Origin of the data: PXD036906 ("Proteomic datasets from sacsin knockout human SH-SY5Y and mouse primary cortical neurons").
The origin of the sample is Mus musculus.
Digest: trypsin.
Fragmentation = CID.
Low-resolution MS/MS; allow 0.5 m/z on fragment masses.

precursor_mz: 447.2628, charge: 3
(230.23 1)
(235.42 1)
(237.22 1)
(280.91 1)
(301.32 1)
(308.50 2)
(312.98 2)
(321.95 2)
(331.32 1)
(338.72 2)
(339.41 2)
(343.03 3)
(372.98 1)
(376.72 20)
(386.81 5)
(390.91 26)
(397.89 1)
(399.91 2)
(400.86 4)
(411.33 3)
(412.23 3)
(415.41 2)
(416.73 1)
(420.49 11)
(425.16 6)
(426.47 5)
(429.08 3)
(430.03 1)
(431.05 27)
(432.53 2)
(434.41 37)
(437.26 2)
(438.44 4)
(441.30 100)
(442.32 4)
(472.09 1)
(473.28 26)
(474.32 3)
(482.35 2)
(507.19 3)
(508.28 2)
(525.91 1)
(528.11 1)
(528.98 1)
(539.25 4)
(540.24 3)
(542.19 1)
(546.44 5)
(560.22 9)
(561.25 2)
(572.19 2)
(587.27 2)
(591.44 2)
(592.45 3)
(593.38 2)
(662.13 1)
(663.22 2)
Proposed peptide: (tmt)-TQSPHSPK(tmt) (0.99)
Chemical formula: C53[13C]8H100N14[15N]2O17 | Error: +0.3 ppm | Explained intensity: 29% | Bond coverage: 3 of 7 | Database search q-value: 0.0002 | Source protein: Rho GTPase-activating protein 21 (Arhgap21, Q6DFV3) | Protein positions: 1088-1095 | Species: Mus musculus | Measured neutral mass: 1338.767 Da
Annotated peaks: 390.91 = b5 2+, 434.41 = b6 2+, 473.28 = y2, 474.32 = y2 M+1, 546.44 = b3, 560.22 = y3, 561.25 = y3 M+1